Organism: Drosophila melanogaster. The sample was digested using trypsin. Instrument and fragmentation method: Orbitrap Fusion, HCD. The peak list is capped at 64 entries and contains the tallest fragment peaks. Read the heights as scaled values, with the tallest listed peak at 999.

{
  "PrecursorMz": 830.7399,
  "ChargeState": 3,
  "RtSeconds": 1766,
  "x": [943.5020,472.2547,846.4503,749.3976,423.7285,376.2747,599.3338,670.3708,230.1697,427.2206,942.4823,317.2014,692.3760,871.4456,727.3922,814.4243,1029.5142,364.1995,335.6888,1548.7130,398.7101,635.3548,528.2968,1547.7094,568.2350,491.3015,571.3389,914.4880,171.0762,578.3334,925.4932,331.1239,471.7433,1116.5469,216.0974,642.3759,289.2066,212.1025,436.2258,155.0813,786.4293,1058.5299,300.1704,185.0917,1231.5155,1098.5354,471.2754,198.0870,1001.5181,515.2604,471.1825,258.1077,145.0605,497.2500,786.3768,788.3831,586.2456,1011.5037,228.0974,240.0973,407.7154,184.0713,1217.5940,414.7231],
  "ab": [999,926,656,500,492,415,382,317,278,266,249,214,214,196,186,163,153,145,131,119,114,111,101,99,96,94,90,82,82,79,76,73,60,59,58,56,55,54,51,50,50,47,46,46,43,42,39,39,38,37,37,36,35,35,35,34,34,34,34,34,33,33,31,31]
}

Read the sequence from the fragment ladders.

The precursor m/z of 830.7399 at charge 3+ translates to a neutral mass of 2489.198 Da.

From a start of water plus a proton (19.018), the y ions read from the C-terminal end:
y1 376.2747: +357.2569 = K(+229.16)
y2 491.3015: +115.0268 = D
y3 578.3334: +87.0319 = S
y4 635.3548: +57.0214 = G
y5 692.3760: +57.0212 = G
y6 749.3976: +57.0216 = G
y7 846.4503: +97.0527 = P
y8 943.5020: +97.0517 = P
y9 1058.5299: +115.0279 = D
Gap from the last y ion to MH+: 1431.68 = an unread stretch

With a proton (1.007) as the starting point, the b ladder from the N-terminus reads:
b1 317.2014: +316.1941 = S with the terminal +229.16
b3 471.2754: +154.0740 = possibly G + P
b4 528.2968: +57.0214 = G
b5 599.3338: +71.0370 = A
b6 670.3708: +71.0370 = A
b7 727.3922: +57.0214 = G
b8 814.4243: +87.0321 = S
b9 871.4456: +57.0213 = G
b10 942.4823: +71.0367 = A
b11 1029.5142: +87.0319 = S
b12 1116.5469: +87.0327 = S
b13 1217.5940: +101.0471 = T
b? 1547.7094: +330.1154 = an unread stretch

The complement of y 1058.5299 lies 215.09 from b 1217.5940: possibly N + T, or Q + S

That gives (+229.16)-S[154.0740 Da]GAAGSGASST[215.09 Da]DPPGGGSDK(+229.16); these steps do not settle the rest.

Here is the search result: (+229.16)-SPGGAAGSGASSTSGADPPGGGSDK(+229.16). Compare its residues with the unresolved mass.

154.0740: PG, 154.074 by calculation
215.09: SGA, 215.091 by calculation
Total: 2489.204 Da calculated, 2489.198 Da from the precursor.

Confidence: 0.99
Annotation: 376.2747 [y1] | 491.3015 [y2] | 578.3334 [y3] | 635.3548 [y4] | 692.3760 [y5] | 749.3976 [y6] | 846.4503 [y7] | 423.7285 [y7^2] | 943.5020 [y8] | 472.2547 [y8^2] | 1058.5299 [y9] | 317.2014 [b1] | 471.2754 [b3] | 528.2968 [b4] | 599.3338 [b5] | 670.3708 [b6] | 727.3922 [b7] | 814.4243 [b8] | 871.4456 [b9] | 942.4823 [b10] | 1029.5142 [b11] | 1116.5469 [b12] | 1217.5940 [b13] | 1547.7094 [b17] | 414.7231 [y7-18^2] | 925.4932 [y8-18] | 1011.5037 [b11-18] | 1098.5354 [b12-18] | 289.2066 [a1] | 571.3389 [a5] | 642.3759 [a6] | 786.4293 [a8] | 914.4880 [a10] | 1001.5181 [a11] | 145.0605 [int GS] | 155.0813 [int PG] | 198.0870 [int AGS-18] | 212.1025 [int PGG] | 216.0974 [int AGS] | 331.1239 [int SGAD] | 471.1825 [int PGGGSD] | 230.1697 [whole tag] | 1548.7130 [b17+i]